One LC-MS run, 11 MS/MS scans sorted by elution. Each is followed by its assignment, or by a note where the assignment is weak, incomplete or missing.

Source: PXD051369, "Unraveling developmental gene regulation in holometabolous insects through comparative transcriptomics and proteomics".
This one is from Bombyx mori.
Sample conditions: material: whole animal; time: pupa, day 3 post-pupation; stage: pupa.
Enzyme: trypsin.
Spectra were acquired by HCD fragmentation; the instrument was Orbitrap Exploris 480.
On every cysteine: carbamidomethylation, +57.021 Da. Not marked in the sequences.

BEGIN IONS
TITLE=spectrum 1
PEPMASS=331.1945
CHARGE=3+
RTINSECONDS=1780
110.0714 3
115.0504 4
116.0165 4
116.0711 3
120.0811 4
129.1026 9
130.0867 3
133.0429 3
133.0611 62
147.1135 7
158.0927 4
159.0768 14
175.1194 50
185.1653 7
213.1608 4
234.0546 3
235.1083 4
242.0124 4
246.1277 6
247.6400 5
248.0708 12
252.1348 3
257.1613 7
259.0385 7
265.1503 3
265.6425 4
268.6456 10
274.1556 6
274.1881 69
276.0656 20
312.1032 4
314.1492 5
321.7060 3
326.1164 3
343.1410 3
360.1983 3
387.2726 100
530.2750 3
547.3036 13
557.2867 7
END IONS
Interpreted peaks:
175.1194  y1+
158.0927  y1-NH3+
120.0811  imm. F
Possible peptides:
1) DKFNALKR (prob. 40%)

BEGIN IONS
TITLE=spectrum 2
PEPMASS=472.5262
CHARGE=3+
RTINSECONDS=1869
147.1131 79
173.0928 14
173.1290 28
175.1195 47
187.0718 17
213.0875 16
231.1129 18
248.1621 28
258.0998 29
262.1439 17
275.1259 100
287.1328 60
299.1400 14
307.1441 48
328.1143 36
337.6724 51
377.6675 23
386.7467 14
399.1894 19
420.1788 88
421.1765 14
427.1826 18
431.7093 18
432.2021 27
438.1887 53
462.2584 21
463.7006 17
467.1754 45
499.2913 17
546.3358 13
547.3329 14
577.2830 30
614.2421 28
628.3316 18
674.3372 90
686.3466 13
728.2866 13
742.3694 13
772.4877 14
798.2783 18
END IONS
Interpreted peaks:
275.1259  b2+
420.1788  b3-H2O+
147.1131  y1+
438.1887  b3+
307.1441  y2+
467.1754  y3+
614.2421  y4+
728.2866  y5+
Possible peptides:
1) HHYYSNFCCK (prob. 99%)
Residues whose order the peaks leave open: Y4-S5
Likely interfering peptide: LKDAAENPDDVTK, 3+, precursor 472.57. Ions: y2+ 248.1621, y4+ 462.2584, b5+ 499.2913, y5+ 577.2830, b6+ 628.3316, y6+ 674.3372, b7+ 742.3694

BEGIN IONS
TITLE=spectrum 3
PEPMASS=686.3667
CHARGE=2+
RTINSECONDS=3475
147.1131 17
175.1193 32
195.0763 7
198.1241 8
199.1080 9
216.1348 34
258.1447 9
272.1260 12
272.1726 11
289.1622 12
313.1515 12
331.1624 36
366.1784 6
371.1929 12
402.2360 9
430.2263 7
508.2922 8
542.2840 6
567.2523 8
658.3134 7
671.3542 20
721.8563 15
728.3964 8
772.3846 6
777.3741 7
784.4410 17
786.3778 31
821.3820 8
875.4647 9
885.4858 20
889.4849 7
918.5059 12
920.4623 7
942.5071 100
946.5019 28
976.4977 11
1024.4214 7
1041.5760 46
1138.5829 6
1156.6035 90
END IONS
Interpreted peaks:
942.5071  y8+
1156.6035  y10+
1041.5760  y9+
331.1624  b3+
216.1348  b2+
175.1193  y1+
885.4858  y7+
671.3542  y5+
784.4410  y6+
313.1515  b3-H2O+
272.1260  internal DVG
258.1447  internal VGT
199.1080  b2-NH3+
402.2360  a4+
508.2922  y4+
198.1241  b2-H2O+
430.2263  b4+
1138.5829  y10-H2O+
Possible peptides:
1) SKDVGTLYYAVR (prob. 99%)
Residues whose order the peaks leave open: S1-K2, Y9-V11
Likely interfering peptide: LREEVTFAHSSANEVLEK, 3+, precursor 687.02. Ions: y1+ 147.1131, b6+ 728.3964, b7+ 875.4647, b8+ 946.5019, y9+ 976.4977

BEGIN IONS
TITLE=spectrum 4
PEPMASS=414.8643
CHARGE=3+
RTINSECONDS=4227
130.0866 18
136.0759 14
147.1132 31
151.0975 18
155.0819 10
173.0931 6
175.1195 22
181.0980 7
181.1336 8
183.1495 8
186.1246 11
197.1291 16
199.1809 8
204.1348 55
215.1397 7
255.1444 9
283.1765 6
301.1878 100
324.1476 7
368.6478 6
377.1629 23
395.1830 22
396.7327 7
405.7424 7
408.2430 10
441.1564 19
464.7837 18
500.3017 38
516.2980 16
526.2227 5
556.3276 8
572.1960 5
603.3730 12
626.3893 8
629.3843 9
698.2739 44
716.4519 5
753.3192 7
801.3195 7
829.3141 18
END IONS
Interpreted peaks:
301.1878  y3+
204.1348  y2+
698.2739  b6+
147.1132  y1+
395.1830  b3+
441.1564  internal HMGD
829.3141  b7+
130.0866  y1-NH3+
151.0975  y3++
186.1246  y2-H2O+
155.0819  internal PG
324.1476  internal WH
801.3195  a7+
283.1765  y3-H2O+
526.2227  b4+
Possible peptides:
1) AWHMGDMIPGK (prob. 99%)
Residues whose order the peaks leave open: A1-H3, G5-D6

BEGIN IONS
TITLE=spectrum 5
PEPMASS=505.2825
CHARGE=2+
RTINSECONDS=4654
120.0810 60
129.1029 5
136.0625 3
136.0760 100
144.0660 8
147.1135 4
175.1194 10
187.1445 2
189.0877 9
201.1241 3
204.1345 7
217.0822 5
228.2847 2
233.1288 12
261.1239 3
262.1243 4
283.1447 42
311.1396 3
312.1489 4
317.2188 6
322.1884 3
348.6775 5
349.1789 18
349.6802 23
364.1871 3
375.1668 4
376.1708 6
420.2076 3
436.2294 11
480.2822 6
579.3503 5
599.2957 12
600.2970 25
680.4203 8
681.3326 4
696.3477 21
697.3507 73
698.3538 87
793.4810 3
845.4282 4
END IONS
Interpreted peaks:
136.0760  imm. Y
189.0877  a2+
204.1345  y2+
480.2822  y4+
317.2188  y3+
217.0822  b2+
129.1029  y1-H2O+
579.3503  y5+
147.1135  y1+
793.4810  y7+
364.1871  internal TVY
Possible peptides:
1) DTLTVYLGK (prob. 99%)
Residues whose order the peaks leave open: D1-T2, L3-T4

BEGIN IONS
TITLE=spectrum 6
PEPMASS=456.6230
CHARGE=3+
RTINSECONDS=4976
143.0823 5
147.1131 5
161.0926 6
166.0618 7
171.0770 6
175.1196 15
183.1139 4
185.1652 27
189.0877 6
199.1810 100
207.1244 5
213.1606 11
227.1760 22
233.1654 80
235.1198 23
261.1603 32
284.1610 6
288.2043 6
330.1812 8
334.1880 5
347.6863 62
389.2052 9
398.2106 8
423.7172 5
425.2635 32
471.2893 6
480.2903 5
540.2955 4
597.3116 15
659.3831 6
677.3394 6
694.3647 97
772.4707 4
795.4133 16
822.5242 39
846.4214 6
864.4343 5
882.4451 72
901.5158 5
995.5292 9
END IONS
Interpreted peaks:
822.5242  y8+
185.1652  a2+
175.1196  y1+
213.1606  b2+
288.2043  y2+
480.2903  y9++
Possible peptides:
1) VIVPHPALGVPLR (prob. 90%)
Residues whose order the peaks leave open: V1-I2, V3-P4, P6-P11
Likely interfering peptide: LIFLSTPGDHLR, 3+, precursor 456.93. Ions: b2+ 227.1760, y3+ 425.2635, y5+ 597.3116, y6+ 694.3647, y7+ 795.4133, y8+ 882.4451, y9+ 995.5292

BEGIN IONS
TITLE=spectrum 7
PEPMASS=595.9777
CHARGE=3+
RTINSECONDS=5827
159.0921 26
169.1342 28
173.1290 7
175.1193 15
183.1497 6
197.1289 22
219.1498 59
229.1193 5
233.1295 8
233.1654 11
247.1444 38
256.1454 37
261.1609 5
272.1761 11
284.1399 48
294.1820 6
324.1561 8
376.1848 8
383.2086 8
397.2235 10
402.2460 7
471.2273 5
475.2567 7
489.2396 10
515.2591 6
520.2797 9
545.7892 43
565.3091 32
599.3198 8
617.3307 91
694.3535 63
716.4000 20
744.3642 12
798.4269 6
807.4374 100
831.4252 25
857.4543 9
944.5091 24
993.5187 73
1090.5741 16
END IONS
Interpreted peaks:
175.1193  y1+
744.3642  y7+
857.4543  y8+
173.1290  a2+
515.2591  y4+
Possible peptides:
1) SLQEIQVMLGATPQDR (prob. 90%)
Residues whose order the peaks leave open: S1-M8, G10-T12, P13-D15

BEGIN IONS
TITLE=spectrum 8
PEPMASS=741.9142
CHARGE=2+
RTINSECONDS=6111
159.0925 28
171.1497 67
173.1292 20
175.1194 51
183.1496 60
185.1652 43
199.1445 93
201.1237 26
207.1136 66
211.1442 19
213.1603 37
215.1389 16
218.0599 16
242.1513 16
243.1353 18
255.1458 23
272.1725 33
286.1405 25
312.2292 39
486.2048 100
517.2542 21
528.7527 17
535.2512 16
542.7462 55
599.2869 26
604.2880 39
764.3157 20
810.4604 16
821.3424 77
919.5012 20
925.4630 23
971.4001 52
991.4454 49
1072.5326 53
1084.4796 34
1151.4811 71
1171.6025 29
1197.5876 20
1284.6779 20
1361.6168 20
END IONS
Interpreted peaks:
199.1445  b2+
171.1497  a2+
1072.5326  y9+
312.2292  b3+
1171.6025  y10+
925.4630  y8+
1284.6779  y11+
Possible peptides:
1) VVIVFDSVNYLSK (prob. 90%)
Residues whose order the peaks leave open: D6-K13
Likely interfering peptide: HFHFSAEDLLSCCPICGLGCSGGMPR, 4+, precursor 742.07. Ions: y1+ 175.1194, y2+ 272.1725, y5+ 517.2542, y6+ 604.2880, y7+ 764.3157, y8+ 821.3424, b8+ 971.4001, y10+ 991.4454, b9+ 1084.4796, y11+ 1151.4811, y13+ 1361.6168

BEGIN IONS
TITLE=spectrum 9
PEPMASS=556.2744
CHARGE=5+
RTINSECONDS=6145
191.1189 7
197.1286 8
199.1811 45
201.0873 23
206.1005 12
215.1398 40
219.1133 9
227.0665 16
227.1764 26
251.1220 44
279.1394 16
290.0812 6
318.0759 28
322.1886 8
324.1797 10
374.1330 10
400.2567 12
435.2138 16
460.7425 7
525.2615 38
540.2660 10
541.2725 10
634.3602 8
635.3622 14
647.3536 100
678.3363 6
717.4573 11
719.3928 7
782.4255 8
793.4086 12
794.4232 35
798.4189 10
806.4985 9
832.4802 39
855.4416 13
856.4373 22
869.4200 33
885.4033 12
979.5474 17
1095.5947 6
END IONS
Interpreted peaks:
525.2615  y8-H2O++
201.0873  b2+
541.2725  y4+
798.4189  y13++
460.7425  y7-H2O++
678.3363  y5+
Possible peptides:
1) AEFSGFTAEELSALKEEFLHHQEK (prob. 60%)

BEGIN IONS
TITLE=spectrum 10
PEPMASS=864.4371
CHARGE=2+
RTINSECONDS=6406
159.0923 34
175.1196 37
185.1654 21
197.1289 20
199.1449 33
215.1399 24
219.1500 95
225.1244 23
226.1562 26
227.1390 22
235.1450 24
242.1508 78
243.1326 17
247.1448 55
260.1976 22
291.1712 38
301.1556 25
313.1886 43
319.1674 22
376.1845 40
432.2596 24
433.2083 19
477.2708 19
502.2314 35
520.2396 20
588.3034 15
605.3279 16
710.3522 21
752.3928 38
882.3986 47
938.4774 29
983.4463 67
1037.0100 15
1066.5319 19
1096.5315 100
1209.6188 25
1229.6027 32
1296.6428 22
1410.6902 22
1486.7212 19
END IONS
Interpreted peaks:
242.1508  b2+
313.1886  b3+
752.3928  y6+
159.0923  imm. W
1229.6027  y9+
938.4774  y7+
225.1244  b2-NH3+
1066.5319  y8+
477.2708  y4+
1486.7212  y11+
605.3279  y5+
588.3034  y5-NH3+
Possible peptides:
1) LQAWYQWFQTTQK (prob. 90%)
Residues whose order the peaks leave open: L1-Q2, T10-K13

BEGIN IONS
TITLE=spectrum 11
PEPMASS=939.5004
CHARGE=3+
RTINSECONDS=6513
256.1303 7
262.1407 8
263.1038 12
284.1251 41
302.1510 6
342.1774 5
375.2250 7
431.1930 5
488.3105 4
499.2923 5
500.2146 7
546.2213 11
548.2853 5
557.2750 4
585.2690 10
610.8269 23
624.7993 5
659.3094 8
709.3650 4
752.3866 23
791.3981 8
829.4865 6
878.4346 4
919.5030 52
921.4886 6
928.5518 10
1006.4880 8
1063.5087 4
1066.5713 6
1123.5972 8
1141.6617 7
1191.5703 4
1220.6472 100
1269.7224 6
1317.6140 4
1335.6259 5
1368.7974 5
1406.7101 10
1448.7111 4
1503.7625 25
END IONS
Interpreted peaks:
928.5518  y8+
262.1407  y2+
375.2250  y3+
1141.6617  y10+
1269.7224  y11+
829.4865  y7+
488.3105  y4+
Possible peptides:
1) QSLEYENQGKGSIIQNVVNNLIIDK (prob. 90%)
Residues whose order the peaks leave open: Q1-I14, N16-V17, N19-L21, D24-K25